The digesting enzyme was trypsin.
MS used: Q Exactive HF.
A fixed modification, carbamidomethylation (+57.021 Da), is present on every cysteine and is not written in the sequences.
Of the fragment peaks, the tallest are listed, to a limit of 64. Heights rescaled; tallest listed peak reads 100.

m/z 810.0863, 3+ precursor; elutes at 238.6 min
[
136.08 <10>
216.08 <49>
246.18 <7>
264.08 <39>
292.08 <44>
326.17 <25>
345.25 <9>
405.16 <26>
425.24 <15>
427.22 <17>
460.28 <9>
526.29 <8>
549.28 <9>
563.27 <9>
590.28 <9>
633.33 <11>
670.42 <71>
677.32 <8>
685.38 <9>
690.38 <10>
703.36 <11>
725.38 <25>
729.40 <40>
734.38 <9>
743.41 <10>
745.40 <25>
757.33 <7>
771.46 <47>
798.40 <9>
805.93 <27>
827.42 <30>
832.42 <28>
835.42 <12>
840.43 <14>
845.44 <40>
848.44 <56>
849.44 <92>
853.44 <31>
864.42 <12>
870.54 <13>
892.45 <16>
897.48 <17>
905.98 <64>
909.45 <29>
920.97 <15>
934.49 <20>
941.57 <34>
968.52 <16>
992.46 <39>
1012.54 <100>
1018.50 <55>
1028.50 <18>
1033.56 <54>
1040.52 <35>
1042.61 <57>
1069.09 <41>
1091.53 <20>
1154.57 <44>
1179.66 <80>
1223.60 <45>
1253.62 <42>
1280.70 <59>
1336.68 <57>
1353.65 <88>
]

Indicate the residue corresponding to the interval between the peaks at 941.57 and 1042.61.
The residue matching the gap of 101.04 is threonine (T), residue mass 101.05.

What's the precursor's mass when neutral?
(m/z − 1.00728) × 3 = 2427.237 Da.

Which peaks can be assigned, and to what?
246.18 -> y2+, 345.25 -> y3+, 460.28 -> y4+, 670.42 -> y6+, 771.46 -> y7+, 870.54 -> y8+, 941.57 -> y9+, 1042.61 -> y10+, 1179.66 -> y11+, 1280.70 -> y12+, 805.93 -> y15++, 849.44 -> y16++, 905.98 -> y17++, 1012.54 -> y20++, 1069.09 -> y21++, 292.08 -> b2+, 405.16 -> b3+, 897.48 -> y17-NH3++, 264.08 -> a2+, 326.17 -> internal PLD, 425.24 -> internal PLDV, 427.22 -> internal TPLD

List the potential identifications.
CMLGGVLSCGLTHTAVTPLDVVK
Estimated confidence: 99%

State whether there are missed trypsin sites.
No missed cleavages.